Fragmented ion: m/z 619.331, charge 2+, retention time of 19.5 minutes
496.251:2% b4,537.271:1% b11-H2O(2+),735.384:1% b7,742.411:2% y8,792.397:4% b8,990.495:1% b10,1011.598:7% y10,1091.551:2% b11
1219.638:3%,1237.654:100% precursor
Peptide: (pyro)-QDLRPAAGPTTK [99%]
Chemical formula: C53H88N16O18
Calculated mass: 1236.6463 Da
Intensity explained: 97%
Cleavages seen: 6 of 11
Protein match: Beta-barrel assembly machine (BAM) protein BamB (bamB, A0A0H3C8T6)
Species: Caulobacter vibrioides
Order not fixed by the main ion series: Q1-D2, L3-R4, P5-A7, P9-T10

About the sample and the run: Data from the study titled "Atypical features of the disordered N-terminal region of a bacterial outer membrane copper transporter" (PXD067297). The analysed material came from Caulobacter vibrioides NA1000. Sample details: strain: NA1000; medium: PYE. The protease here was trypsin. MS used: timsTOF Pro.